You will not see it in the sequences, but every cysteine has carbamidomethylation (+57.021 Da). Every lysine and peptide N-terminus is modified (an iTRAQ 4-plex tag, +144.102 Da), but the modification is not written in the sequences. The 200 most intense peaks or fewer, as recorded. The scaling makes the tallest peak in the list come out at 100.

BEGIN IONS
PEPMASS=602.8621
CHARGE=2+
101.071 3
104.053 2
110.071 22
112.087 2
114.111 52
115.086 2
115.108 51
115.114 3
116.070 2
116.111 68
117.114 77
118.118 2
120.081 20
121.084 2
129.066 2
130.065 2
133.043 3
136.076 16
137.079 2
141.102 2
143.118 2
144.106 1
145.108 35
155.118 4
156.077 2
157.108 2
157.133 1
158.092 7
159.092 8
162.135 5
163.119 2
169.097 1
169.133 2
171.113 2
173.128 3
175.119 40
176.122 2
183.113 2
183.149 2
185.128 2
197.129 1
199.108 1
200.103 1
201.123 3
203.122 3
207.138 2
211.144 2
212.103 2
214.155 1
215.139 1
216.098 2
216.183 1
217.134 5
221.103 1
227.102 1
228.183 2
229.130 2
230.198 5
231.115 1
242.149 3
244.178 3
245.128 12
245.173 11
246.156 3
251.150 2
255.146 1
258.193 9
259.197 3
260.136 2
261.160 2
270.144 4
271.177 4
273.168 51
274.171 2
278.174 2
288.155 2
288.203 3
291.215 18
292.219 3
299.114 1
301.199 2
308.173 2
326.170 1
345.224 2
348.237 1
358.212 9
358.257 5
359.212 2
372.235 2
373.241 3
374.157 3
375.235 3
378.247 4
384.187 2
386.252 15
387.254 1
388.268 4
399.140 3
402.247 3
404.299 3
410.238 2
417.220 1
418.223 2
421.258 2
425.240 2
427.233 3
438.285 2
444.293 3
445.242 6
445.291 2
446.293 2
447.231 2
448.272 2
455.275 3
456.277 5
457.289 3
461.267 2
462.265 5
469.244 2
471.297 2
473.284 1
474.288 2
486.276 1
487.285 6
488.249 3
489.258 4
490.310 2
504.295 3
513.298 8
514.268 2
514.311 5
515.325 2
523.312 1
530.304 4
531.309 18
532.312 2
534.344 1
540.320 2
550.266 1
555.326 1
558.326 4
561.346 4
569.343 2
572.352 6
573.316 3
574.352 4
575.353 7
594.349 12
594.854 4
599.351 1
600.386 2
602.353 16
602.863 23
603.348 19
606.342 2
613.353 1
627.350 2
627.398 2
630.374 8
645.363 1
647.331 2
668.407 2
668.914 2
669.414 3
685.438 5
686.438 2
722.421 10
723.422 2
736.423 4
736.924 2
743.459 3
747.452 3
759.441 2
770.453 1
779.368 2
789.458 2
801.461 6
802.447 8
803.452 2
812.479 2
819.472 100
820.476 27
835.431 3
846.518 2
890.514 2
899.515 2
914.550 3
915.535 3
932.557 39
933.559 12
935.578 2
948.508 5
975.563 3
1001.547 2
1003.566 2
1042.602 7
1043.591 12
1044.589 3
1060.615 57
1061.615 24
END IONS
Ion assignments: y1 175.119 | y2 288.203 | y3 375.235 | y4 462.265 | y5 575.353 | y6 722.421 | y7 819.472 | y7^2 410.238 | y8 932.557 | b1 273.168 | b2 386.252 | b4 630.374 | b5 743.459 | y1-18 157.108 | y1-17 158.092 | y2-17 271.177 | y3-17 358.212 | y4-17 445.242 | y5-17 558.326 | y7-18 801.461 | y7-17 802.447 | y8-18 914.550 | y8-17 915.535 | b4-17 613.353 | b6-18 812.479 | b7-18 899.515 | a1 245.173 | a2 358.257 | precursor-17^2 594.349 | precursor^2 602.863 | internal LS-28 173.128 | internal LS-18 183.113 | internal LP-28 183.149 | internal LS 201.123 | internal LP 211.144 | internal PF-28 217.134 | internal PF 245.128 | internal FL 261.160 | internal LSS-18 270.144 | internal LSS 288.155 | internal LPFL 471.297 | internal PFLSSL 645.363 | immonium Q 101.071 | immonium R-17 112.087 | immonium F 120.081 | cleaved tag 145.108 | tag reporter 114.111 | tag reporter 115.108 | tag reporter 115.114 | tag reporter 116.111 | tag reporter 117.114 | tag reporter+i 118.118 | immonium F+i 121.084 | y1+i 176.122 | b1+i 274.171 | y3-17+i 359.212 | b2+i 387.254 | precursor-17^2+i 594.854 | y6+i 723.422 | y7-17+i 803.452 | y7+i 820.476 | y8+i 933.559
Candidate: QLPFLSSLR
Assignment confidence: 0.99
Monoisotopic mass: 1203.7097 Da
Share of listed intensity explained: 60%
Taxon: Mus musculus

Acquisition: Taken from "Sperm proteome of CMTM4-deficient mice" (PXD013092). The sample originates from Mus musculus. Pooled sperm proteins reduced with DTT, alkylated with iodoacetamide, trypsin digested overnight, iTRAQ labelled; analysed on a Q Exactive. Protein digestion was performed with trypsin. Data acquired on Q Exactive.